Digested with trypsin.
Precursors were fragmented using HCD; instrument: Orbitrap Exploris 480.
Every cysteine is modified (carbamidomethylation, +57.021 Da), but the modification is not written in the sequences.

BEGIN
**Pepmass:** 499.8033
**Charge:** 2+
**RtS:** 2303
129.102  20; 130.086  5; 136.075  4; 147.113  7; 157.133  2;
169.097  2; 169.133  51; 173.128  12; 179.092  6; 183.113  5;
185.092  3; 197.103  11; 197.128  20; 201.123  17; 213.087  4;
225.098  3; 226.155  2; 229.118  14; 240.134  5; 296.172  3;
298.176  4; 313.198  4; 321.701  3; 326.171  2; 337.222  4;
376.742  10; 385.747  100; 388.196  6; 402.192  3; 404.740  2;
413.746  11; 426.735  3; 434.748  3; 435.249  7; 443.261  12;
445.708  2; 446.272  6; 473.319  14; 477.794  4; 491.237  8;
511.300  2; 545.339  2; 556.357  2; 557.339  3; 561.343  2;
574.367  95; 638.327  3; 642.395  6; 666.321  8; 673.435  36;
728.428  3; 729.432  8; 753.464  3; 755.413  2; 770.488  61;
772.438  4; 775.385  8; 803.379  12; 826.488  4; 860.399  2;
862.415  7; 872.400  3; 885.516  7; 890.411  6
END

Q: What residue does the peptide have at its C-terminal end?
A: It is lysine (K).

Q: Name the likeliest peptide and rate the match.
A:
#1 IDPVTGRIK (prob. 99%)

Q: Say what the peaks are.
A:
y1-H2O: 129.102
y1-NH3: 130.086
y1: 147.113
int. PV-CO: 169.133
int. DP-CO: 185.092
int. PV: 197.128
a2: 201.123
int. DP: 213.087
b2: 229.118
a3: 298.176
b3: 326.171
y6++: 337.222
y7-H2O++: 376.742
y7++: 385.747
y8-NH3++: 434.748
y8++: 443.261
y4: 473.319
int. PVTGR: 511.300
y5-H2O: 556.357
y5-NH3: 557.339
y5: 574.367
y6: 673.435
y7-NH3: 753.464
y7: 770.488
y8: 885.516

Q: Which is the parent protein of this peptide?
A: Protein 4.1 homolog isoform X1 (LOC113494423, A0A7E5VJS5), residues 2602 to 2610.

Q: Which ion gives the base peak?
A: m/z 385.747 is identified as y7++, representing the last 7 residues (PVTGRIK), charge 2+.